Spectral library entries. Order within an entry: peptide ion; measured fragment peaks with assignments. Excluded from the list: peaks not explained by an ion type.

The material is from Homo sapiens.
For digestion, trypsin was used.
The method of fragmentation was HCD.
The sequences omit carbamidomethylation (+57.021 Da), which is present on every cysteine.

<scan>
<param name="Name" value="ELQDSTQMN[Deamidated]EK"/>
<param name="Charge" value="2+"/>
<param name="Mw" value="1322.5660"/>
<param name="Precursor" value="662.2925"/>
<peaks>
  <p moz="101.072" abundance="35" ion="Imm-Q"/>
  <p moz="129.103" abundance="100" ion="y1-H2O"/>
  <p moz="130.087" abundance="34" ion="y1-NH3"/>
  <p moz="147.114" abundance="52" ion="y1"/>
  <p moz="215.140" abundance="65" ion="a2"/>
  <p moz="225.125" abundance="22" ion="b2-H2O"/>
  <p moz="258.147" abundance="29" ion="y2-H2O"/>
  <p moz="276.157" abundance="54" ion="y2"/>
  <p moz="313.116" abundance="72" ion="int. QDS-H2O"/>
  <p moz="331.126" abundance="50" ion="int. QDS"/>
  <p moz="353.184" abundance="32" ion="b3-H2O"/>
  <p moz="391.184" abundance="42" ion="y3"/>
  <p moz="468.212" abundance="13" ion="b4-H2O"/>
  <p moz="522.221" abundance="29" ion="y4"/>
  <p moz="751.329" abundance="19" ion="y6"/>
  <p moz="838.352" abundance="26" ion="y7"/>
  <p moz="953.391" abundance="40" ion="y8"/>
</peaks>
</scan>
Assignment confidence: confident